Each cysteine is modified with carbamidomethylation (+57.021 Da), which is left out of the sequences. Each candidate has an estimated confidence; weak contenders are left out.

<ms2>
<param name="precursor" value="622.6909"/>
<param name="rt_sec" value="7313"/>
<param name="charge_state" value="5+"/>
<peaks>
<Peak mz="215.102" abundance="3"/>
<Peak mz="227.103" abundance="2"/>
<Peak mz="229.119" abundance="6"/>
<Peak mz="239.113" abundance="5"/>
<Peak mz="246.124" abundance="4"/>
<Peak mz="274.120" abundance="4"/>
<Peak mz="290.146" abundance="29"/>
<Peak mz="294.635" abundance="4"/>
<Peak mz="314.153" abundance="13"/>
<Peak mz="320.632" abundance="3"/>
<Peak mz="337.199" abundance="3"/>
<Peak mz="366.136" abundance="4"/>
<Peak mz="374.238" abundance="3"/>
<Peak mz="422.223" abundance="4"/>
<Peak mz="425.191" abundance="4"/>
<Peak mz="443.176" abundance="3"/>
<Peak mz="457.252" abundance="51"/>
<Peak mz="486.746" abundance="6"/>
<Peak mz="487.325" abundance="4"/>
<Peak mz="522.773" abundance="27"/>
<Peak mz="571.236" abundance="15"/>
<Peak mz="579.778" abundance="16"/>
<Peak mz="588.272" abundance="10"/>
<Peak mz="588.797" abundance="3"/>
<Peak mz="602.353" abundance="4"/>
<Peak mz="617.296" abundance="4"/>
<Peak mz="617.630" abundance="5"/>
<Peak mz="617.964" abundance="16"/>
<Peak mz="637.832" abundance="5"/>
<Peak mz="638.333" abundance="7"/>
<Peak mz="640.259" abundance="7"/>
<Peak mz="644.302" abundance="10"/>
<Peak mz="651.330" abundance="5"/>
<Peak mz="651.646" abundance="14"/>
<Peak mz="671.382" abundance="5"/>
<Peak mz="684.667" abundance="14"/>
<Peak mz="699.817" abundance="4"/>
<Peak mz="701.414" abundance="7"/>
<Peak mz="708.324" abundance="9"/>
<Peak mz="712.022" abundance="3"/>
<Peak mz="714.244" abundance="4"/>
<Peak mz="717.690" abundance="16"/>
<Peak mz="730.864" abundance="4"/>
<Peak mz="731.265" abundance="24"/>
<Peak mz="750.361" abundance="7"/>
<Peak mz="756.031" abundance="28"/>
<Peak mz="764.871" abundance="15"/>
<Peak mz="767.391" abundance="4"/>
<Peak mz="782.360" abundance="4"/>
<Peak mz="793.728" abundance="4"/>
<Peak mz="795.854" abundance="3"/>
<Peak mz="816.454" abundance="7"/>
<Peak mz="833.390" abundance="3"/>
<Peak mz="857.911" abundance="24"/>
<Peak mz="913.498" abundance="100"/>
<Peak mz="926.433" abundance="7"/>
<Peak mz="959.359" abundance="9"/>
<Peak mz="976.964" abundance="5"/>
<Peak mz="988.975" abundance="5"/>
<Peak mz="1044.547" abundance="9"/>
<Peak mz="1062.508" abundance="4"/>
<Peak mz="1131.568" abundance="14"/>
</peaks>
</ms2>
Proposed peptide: SPEEQCLDVVTHWIQEGEEGRPKDDR 99%
Chemical formula: C130H201N39O48S
Monoisotopic mass: 3108.4207 Da
Precursor mass error: -0.8 ppm
Bonds covered: 16 of 25
Protein: Urokinase plasminogen activator surface receptor (PLAUR, Q03405)
Organism: Homo sapiens
Precursor neutral mass: 3108.418 Da
Residues whose order the peaks leave open: S1-E4, G17-E18, G20-D24, D25-R26
What each peak is: DV internal at 215.102 | PE internal at 227.103 | LD internal at 229.119 | TH internal at 239.113 | CL internal at 274.120 | y2 at 290.146 | y7(2+) at 422.223 | THW internal at 425.191 | b4 at 443.176 | y8(2+) at 486.746 | b5 at 571.236 | y10(2+) at 579.778 | y15(3+) at 617.964 | y11(2+) at 644.302 | y16(3+) at 651.646 | y17(3+) at 684.667 | y12-NH3(2+) at 699.817 | y12(2+) at 708.324 | b6-NH3 at 714.244 | y18(3+) at 717.690 | b6 at 731.265 | y19(3+) at 756.031 | y13(2+) at 764.871 | y20(3+) at 793.728 | y14(2+) at 857.911 | y15(2+) at 926.433 | y16(2+) at 976.964

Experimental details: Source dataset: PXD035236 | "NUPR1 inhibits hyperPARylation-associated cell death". The analysed material came from Homo sapiens. The sample: strain: MiaPaCa-2; material: cell lysate immunoprecipitate; genotype: Flag-NUPR1 overexpression; treatment: glucose starvation; time: 24 h; extract: anti-Flag immunoprecipitation. Peptides were generated by digestion with trypsin. Mass spectrometer Q Exactive Plus, fragmentation HCD.